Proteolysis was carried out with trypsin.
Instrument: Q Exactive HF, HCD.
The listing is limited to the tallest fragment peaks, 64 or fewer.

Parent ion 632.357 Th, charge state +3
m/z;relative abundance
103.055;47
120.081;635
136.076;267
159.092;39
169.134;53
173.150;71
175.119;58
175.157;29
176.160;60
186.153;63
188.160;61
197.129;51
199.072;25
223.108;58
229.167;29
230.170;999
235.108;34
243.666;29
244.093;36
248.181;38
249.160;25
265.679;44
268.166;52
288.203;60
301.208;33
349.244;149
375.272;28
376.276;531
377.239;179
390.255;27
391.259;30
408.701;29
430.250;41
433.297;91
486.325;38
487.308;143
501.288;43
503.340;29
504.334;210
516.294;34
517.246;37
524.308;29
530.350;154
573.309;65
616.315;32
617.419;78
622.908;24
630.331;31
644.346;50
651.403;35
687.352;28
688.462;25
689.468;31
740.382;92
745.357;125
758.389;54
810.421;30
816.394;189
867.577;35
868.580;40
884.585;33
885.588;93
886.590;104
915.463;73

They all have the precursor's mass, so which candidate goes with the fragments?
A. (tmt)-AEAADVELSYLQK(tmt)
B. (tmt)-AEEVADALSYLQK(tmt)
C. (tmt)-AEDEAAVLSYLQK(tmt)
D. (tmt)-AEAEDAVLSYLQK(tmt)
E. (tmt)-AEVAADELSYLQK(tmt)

It is D, (tmt)-AEAEDAVLSYLQK(tmt). Matched b and y fragment ions: 8 for A, 6 for B, 8 for C, 10 for D and 6 for E.

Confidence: high, 99%
Fragment annotation: 230.170 tag ion | 376.276 y1+ | 136.076 immonium Y | 504.334 y2+ | 816.394 b6+ | 487.308 y2-NH3+ | 745.357 b5+ | 617.419 y3+ | 915.463 b7+ | 501.288 b3+ | 430.250 b2+ | 486.325 y2-H2O+ | 301.208 b1+ | 630.331 b4+